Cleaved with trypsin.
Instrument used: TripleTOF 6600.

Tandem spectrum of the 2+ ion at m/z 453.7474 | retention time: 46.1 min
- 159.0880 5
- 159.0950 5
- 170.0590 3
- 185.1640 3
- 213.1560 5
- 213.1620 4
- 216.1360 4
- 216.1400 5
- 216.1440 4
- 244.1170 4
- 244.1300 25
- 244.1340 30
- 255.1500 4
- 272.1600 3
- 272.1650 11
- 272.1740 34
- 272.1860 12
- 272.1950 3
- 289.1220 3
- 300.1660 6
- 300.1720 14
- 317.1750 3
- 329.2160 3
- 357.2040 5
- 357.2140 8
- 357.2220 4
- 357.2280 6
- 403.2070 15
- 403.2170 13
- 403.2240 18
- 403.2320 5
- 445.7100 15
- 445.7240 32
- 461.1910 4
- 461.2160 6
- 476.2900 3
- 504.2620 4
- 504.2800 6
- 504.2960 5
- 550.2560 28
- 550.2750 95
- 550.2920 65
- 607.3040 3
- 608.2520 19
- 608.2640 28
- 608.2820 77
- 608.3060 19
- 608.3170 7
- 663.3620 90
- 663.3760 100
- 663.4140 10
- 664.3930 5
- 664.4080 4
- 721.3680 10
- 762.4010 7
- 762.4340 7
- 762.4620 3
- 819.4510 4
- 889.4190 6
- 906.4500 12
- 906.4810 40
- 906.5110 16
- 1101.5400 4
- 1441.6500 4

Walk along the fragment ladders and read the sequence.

Neutral mass 905.480 Da (precursor m/z 453.7474, 2+).

The y-ion series, read from the C-terminus, with a start of 19.018 (water plus a proton):
y2 272.1740: +253.1562 = possibly P + R (order not shown)
y3 403.2170: +131.0430 = M
y4 550.2750: +147.0580 = F
y5 663.3620: +113.0870 = L/I
y6 762.4340: +99.0720 = V
y7 819.4510: +57.0170 = G
Taking the last y ion from MH+ leaves 87.04 = S

b series read N-terminus first; origin at a proton (1.007):
b(n) 244.1300: +243.1227 = possibly D + K, or R + S (order not shown)
b(n) 357.2140: +113.0840 = L/I
b(n) 504.2800: +147.0660 = F
Whole peptide (MH+, less water) minus the last b ion: 384.20 = an unassigned stretch

Combined: SGVLFM(253.1562 Da). These steps give only the mass of each gap. Each L may be isoleucine.

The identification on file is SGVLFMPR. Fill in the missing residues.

The gap of 253.1562 is PR, calculated 253.154.
Whole peptide: calculated 905.479 Da, measured 905.480.

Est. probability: 99%
Identified fragments: 216.1360 a3, 244.1300 b3, 255.1500 y2-NH3, 272.1740 y2, 329.2160 a4, 357.2140 b4, 403.2170 y3, 476.2900 a5, 504.2800 b5, 550.2750 y4, 663.3620 y5, 762.4340 y6, 819.4510 y7